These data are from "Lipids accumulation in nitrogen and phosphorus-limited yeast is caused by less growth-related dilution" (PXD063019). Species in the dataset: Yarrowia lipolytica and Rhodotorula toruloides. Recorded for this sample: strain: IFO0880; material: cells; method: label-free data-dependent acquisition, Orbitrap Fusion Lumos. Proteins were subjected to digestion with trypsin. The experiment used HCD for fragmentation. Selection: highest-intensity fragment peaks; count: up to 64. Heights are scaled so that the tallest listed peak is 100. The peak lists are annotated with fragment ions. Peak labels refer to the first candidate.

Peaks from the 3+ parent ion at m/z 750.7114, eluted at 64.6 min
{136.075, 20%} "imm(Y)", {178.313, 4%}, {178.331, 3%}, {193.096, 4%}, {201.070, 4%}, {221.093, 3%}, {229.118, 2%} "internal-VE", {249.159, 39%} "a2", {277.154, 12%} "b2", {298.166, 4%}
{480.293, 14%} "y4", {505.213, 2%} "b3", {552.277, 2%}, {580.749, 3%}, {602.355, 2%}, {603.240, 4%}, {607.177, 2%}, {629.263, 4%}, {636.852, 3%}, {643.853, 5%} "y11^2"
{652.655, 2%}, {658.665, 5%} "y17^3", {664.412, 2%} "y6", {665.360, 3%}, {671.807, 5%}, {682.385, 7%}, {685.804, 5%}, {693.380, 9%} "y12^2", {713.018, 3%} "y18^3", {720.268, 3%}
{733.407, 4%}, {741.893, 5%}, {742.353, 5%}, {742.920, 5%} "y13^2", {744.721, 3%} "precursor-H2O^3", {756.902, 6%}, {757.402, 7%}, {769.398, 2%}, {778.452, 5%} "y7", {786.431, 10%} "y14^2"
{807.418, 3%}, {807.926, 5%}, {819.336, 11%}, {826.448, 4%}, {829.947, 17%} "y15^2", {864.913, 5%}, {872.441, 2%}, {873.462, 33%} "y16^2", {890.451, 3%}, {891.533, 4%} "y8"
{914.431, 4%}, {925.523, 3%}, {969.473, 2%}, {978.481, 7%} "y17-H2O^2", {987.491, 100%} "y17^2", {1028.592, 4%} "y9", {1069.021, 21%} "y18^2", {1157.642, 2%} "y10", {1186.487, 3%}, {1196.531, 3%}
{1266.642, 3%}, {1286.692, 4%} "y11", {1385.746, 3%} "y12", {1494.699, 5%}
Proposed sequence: LYC[Nethylmaleimide]SSSVVEEHLNALPHVK
Posterior probability: 99%
Also possible: -
PTMs: N-ethylmaleimide on C3
Share of listed intensity explained: 69%
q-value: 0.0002
Residues whose order the peaks leave open: A14-L15, P16-K19